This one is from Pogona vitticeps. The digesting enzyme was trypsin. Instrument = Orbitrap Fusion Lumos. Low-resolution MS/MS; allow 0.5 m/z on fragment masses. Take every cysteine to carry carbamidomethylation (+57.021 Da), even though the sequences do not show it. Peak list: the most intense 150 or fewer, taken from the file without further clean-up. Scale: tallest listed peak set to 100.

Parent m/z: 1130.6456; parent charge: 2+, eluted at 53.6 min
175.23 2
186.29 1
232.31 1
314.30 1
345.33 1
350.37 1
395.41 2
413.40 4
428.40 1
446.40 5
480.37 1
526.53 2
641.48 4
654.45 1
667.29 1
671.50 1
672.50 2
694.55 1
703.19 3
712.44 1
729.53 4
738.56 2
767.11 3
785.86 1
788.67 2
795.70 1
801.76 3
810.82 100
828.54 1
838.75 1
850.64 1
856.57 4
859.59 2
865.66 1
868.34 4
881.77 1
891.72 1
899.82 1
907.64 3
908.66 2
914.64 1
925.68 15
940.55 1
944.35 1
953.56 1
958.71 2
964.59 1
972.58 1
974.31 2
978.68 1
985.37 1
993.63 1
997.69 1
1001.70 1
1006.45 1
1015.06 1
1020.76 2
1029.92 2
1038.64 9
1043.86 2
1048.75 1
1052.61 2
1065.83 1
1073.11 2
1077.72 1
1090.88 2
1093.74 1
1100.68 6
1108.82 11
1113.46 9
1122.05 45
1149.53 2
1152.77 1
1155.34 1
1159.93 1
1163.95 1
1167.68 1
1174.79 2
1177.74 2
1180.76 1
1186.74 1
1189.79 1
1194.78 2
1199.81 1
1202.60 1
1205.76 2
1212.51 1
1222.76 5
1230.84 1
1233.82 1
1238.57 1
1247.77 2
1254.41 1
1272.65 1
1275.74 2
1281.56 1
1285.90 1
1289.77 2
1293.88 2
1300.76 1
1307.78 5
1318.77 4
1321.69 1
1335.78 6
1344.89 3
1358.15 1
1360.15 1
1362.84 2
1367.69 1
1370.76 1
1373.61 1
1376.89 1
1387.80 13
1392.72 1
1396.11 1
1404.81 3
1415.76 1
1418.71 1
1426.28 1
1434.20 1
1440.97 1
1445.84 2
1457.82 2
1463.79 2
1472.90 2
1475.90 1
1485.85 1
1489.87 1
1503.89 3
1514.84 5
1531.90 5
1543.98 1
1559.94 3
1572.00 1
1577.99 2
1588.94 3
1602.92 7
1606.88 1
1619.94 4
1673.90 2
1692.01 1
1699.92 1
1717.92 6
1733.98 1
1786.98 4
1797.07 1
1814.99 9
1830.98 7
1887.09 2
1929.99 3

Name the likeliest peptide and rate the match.
GQKVLDSGAPIRIPVGPETLGR (0.99)

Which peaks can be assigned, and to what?
y1 +R (175.23); y4 +TLG (446.40); y6 +PE (672.50); y7 +G (729.53); y9 +PV (925.68); y10 +I (1038.64); y13++ +PIR (703.19); y16 +SGA (1619.94); y16++ (810.82); y17++ +D (868.34); y19++ +VL (974.31); b4 (413.40); b5 +L (526.53); b6 +D (641.48); b9 +SGA (856.57); b12 +PIR (1222.76); b13 +I (1335.78); b15 +PV (1531.90); b16 +G (1588.94); b18 +PE (1814.99); y9-H2O (907.64); y11-NH3 (1177.74); y12-H2O (1289.77); y13-NH3 (1387.80); y14-H2O (1457.82); y16-NH3 (1602.92); y17-NH3 (1717.92); y18-NH3 (1830.98); y19-NH3 (1929.99); b13-NH3 (1318.77); a15 (1503.89); a18 (1786.98); prec-H2O++ (1122.05); y9-H2O M+1 (908.66)

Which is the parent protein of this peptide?
ATP synthase subunit beta (ATP5F1B, A0A6J0SV67), residues 125 to 146.

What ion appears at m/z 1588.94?
The ion b16 gives the peak at m/z 1588.94; it corresponds to the first 16 residues (GQKVLDSGAPIRIPVG), charge 1+.